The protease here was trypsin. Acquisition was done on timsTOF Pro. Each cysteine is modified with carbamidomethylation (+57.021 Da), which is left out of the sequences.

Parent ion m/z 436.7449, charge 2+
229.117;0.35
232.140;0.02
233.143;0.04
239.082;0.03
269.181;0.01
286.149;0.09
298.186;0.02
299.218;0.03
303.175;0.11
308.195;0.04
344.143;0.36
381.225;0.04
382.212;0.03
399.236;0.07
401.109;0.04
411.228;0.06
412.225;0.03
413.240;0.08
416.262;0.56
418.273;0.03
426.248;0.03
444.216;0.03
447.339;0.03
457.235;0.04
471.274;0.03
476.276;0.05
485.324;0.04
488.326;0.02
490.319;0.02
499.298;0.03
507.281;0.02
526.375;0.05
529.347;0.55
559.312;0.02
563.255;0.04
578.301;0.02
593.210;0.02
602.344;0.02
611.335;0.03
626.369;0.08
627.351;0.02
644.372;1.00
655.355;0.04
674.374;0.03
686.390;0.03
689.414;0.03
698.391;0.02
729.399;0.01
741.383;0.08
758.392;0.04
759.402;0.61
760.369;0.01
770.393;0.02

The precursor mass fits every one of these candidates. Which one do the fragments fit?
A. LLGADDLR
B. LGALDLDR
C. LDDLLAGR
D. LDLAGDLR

C
Matched b and y ions by option: 1 for A, 1 for B, 9 for C and 4 for D.

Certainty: 0.99
Annotated peaks: {"644.372": "y6+", "759.402": "y7+", "416.262": "y4+", "529.347": "y5+", "344.143": "b3+", "229.117": "b2+", "303.175": "y3+", "286.149": "y3-NH3+", "741.383": "y7-H2O+", "626.369": "y6-H2O+", "413.240": "int(DLLA)", "399.236": "y4-NH3+", "457.235": "b4+", "232.140": "y2+", "627.351": "y6-NH3+"}